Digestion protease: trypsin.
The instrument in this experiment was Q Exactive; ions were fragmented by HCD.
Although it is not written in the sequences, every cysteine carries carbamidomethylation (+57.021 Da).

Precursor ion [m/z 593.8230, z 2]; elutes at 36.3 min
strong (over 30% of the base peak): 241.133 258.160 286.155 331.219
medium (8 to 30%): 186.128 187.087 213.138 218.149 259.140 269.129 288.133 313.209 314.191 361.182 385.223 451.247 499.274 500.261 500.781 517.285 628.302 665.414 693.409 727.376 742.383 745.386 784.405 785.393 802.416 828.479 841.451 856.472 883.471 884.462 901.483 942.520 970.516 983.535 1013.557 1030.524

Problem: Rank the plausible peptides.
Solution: WVVAVDADRR
Confidence: very high

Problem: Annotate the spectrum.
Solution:
m/z 258.160: a2
m/z 286.155: b2
m/z 313.209: y2-H2O
m/z 314.191: y2-NH3
m/z 331.219: y2
m/z 385.223: b3
m/z 451.247: y8^2
m/z 499.274: y4-H2O
m/z 500.261: y4-NH3
m/z 500.781: y9^2
m/z 517.285: y4
m/z 784.405: y7-H2O
m/z 785.393: y7-NH3
m/z 802.416: y7
m/z 883.471: y8-H2O
m/z 884.462: y8-NH3
m/z 901.483: y8
m/z 983.535: y9-NH3

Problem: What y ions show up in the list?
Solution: y2, y4, y7, y8 and y9.

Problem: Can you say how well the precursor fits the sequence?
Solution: Calculated m/z 593.8200 implies an error of +5.0 ppm.

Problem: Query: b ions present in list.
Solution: b2 and b3.

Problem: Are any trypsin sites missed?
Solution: The sequence shows 1: after R9.